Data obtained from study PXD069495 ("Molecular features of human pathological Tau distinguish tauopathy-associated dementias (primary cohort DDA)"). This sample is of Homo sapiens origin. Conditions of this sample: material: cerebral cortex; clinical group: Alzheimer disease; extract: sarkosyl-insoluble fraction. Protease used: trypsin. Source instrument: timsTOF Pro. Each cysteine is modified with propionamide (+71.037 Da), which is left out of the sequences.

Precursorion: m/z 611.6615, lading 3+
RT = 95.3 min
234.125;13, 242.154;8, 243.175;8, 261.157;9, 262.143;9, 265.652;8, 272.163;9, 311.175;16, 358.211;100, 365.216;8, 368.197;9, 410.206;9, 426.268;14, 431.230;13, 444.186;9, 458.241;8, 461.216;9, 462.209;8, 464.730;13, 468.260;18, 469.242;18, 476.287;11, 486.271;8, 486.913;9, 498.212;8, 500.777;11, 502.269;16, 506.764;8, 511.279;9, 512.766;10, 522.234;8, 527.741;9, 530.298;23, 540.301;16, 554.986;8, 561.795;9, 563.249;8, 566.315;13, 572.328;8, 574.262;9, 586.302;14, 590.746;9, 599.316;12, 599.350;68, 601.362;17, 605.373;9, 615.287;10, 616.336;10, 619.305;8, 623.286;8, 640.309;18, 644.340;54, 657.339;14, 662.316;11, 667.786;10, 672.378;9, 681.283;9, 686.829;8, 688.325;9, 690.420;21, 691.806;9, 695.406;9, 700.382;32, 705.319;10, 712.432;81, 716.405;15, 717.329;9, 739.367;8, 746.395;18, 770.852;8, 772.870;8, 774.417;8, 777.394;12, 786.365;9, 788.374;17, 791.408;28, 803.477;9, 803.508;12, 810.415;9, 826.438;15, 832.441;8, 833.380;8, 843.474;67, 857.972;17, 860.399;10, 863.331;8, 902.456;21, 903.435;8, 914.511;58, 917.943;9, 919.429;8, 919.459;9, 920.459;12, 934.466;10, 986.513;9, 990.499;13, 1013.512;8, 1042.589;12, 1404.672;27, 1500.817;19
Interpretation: YGLPVNFQAMLLQPNK 0.99
Calculated monoisotopic mass: 1831.9655 Da; Share of listed intensity explained: 44%; Bonds covered: 11 of 15; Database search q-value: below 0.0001; Protein match: V-type proton ATPase subunit C 1 (ATP6V1C1, P21283); Residues: 310-325; Neutral mass: 1831.963 Da
Assignments: 261.157 -> y2+, 358.211 -> y3+, 431.230 -> b4+, 458.241 -> internal PVNF, 461.216 -> internal NFQA, 468.260 -> y4-H2O+, 469.242 -> y4-NH3+, 486.271 -> y4+, 530.298 -> b5+, 586.302 -> internal PVNFQ, 599.350 -> y5+, 644.340 -> b6+, 657.339 -> internal PVNFQA, 695.406 -> y6-NH3+, 712.432 -> y6+, 791.408 -> b7+, 826.438 -> y7-NH3+, 843.474 -> y7+, 902.456 -> b8-NH3+, 914.511 -> y8+, 919.459 -> b8+, 990.499 -> b9+, 1042.589 -> y9+